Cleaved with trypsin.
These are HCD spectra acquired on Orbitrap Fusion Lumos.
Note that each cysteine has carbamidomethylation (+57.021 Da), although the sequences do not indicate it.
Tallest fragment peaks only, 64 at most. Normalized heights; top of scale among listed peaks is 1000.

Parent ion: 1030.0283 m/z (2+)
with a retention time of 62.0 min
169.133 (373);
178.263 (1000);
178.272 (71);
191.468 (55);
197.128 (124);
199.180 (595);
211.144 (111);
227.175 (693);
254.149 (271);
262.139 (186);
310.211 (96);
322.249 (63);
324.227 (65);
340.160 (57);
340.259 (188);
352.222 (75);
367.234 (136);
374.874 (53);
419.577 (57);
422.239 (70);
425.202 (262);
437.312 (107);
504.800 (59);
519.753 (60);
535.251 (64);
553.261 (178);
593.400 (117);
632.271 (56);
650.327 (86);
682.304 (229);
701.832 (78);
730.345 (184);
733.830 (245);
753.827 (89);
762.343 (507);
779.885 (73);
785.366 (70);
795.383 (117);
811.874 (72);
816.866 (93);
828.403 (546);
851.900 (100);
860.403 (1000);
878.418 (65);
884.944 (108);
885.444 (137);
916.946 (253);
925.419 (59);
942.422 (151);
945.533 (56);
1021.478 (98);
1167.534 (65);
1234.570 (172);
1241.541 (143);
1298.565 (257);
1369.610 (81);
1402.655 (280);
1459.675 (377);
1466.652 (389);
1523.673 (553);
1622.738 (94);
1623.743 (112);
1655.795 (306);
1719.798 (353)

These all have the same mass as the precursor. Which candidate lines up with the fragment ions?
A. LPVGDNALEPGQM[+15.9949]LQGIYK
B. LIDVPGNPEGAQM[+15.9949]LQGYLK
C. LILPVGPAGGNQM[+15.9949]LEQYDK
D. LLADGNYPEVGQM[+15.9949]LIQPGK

It's C: LILPVGPAGGNQM[+15.9949]LEQYDK. Ion types: b and y; matched: 3 for A, 2 for B, 22 for C and 2 for D.

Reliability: high
Peak assignments: 169.133 -> int PV-CO, 197.128 -> int PV, 199.180 -> a2, 211.144 -> int LP, 227.175 -> b2, 254.149 -> int PVG, 262.139 -> y2, 310.211 -> int LPV, 322.249 -> b3-H2O, 324.227 -> int ILP, 340.259 -> b3, 367.234 -> int LPVG, 422.239 -> int PVGPA, 425.202 -> y3, 437.312 -> b4, 535.251 -> y4-H2O, 553.261 -> y4, 593.400 -> b6, 682.304 -> y5, 701.832 -> y13-CH4SO^2, 730.345 -> y14-CH4SO^2, 733.830 -> y13^2, 753.827 -> y14-NH3^2, 762.343 -> y14^2, 795.383 -> y6, 811.874 -> y15^2, 828.403 -> y16-CH4SO^2, 860.403 -> y16^2, 878.418 -> y7-CH4SO, 884.944 -> y17-CH4SO^2, 885.444 -> y17-CH4SO^2 iso1, 916.946 -> y17^2, 942.422 -> y7, 1234.570 -> y11-CH4SO, 1241.541 -> y10, 1298.565 -> y11, 1369.610 -> y12, 1402.655 -> y13-CH4SO, 1459.675 -> y14-CH4SO, 1466.652 -> y13, 1523.673 -> y14, 1622.738 -> y15, 1623.743 -> y15 iso1, 1655.795 -> y16-CH4SO, 1719.798 -> y16